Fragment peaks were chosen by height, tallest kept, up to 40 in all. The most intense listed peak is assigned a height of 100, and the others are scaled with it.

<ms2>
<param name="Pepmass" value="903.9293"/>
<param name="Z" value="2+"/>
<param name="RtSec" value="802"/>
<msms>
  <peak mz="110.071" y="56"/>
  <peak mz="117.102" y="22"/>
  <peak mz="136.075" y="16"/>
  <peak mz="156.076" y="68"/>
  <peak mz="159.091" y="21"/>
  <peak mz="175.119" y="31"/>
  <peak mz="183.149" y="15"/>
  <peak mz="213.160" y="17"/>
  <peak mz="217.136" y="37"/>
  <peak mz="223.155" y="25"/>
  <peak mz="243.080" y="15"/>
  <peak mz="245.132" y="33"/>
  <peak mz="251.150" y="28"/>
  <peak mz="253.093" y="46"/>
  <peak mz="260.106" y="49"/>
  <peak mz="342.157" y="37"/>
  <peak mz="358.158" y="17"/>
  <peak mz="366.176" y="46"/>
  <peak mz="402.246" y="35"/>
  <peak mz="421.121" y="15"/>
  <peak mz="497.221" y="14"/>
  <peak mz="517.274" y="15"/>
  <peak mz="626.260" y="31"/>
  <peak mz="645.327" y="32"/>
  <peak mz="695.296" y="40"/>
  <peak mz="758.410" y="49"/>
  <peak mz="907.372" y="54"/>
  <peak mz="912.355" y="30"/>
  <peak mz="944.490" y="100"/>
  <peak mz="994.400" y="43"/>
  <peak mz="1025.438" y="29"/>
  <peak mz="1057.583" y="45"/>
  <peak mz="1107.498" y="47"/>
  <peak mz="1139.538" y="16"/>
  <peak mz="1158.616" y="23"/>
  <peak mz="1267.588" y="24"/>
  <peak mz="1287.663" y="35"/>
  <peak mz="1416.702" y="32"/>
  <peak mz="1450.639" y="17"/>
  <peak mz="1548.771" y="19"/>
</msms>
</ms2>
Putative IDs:
- VC(cam)MEETLWLQDNIR, 99%
Chemical formula: C77H123N21O25S2; Calculated monoisotopic mass: 1805.8440 Da; Explained intensity: 36%; Bonds covered: 11 of 13; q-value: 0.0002; Order not fixed by the main ion series: V1-C2, N12-I13
Peak identities: 159.091 immonium W, 175.119 y1, 260.106 b2, 402.246 y3, 421.121 int(C(cam)ME), 517.274 y4, 645.327 y5, 758.410 y6, 944.490 y7, 1057.583 y8, 1158.616 y9, 1287.663 y10, 1416.702 y11

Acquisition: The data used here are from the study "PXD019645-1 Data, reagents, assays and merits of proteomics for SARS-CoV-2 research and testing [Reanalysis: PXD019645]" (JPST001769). Peptides were produced with trypsin as the protease. Data were collected on Orbitrap Fusion Lumos.